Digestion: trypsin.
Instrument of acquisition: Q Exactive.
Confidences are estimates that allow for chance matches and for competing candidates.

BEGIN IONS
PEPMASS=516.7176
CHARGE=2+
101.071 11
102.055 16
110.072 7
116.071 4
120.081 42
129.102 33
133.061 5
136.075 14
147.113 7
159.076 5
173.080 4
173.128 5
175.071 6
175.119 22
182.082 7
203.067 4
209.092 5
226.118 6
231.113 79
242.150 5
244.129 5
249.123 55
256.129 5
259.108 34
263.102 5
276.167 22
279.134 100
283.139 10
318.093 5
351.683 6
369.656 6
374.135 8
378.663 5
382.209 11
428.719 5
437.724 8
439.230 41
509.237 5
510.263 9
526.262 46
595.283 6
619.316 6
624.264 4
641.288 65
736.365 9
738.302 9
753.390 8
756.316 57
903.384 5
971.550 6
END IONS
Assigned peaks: [(102.055, "a1"), (120.081, "imm(F)"), (136.075, "imm(Y)"), (175.071, "N[+0.9840]S-CO internal"), (175.119, "y1"), (203.067, "N[+0.9840]S internal"), (249.123, "a2"), (259.108, "b2-H2O"), (263.102, "FD internal"), (276.167, "y2"), (318.093, "DN[+0.9840]S internal"), (369.656, "y6-H2O++"), (374.135, "b3-H2O"), (378.663, "y6++"), (439.230, "y3"), (509.237, "y4-NH3"), (526.262, "y4"), (624.264, "y5-NH3"), (641.288, "y5"), (738.302, "y6-H2O"), (756.316, "y6"), (903.384, "y7")]
Assignment: EFDN[+0.9840]SYTR
Posterior probability: 99%
PTMs: deamidation on N4 | Molecular formula: C44H61N11O18 | Calculated monoisotopic mass: 1031.4196 Da | Mass error: +1.0 ppm | Matched intensity: 56% | Stretches of unproven order: none